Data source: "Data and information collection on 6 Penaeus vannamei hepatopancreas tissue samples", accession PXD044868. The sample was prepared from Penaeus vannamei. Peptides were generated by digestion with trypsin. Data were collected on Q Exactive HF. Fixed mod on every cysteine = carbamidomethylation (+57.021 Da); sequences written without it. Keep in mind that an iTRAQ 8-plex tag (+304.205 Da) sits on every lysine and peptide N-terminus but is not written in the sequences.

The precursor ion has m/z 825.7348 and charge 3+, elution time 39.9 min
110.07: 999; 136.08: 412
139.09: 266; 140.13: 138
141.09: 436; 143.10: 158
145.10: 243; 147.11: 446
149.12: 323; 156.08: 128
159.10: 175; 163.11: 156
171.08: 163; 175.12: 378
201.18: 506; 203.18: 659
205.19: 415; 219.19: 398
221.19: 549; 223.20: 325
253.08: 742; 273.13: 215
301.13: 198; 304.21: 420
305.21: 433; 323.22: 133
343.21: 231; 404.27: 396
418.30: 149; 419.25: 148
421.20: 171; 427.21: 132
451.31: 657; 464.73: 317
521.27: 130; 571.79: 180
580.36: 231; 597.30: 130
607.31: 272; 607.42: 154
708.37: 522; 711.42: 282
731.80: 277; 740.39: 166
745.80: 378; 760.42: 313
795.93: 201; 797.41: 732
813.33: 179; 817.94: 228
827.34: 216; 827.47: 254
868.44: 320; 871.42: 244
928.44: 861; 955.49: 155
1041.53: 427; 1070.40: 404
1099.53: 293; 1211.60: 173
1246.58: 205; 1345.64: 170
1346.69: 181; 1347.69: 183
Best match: NGMTYGITSFGSSAGCEK (confident)
PTMs: only the fixed ones | Molecular formula: C91[13C]14H167N27[15N]2O35S2 | Theoretical neutral mass: 2474.2031 Da | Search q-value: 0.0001
Peak annotations: y1 at 451.31 | y2 at 580.36 | y3 at 740.39 | y4 at 797.41 | y5 at 868.44 | y8 at 1099.53 | y9 at 1246.58 | b1 at 419.25 | b3 at 607.31 | b4 at 708.37 | b5 at 871.42 | b6 at 928.44 | b7 at 1041.53 | b9-H2O at 1211.60 | imm. Y at 136.08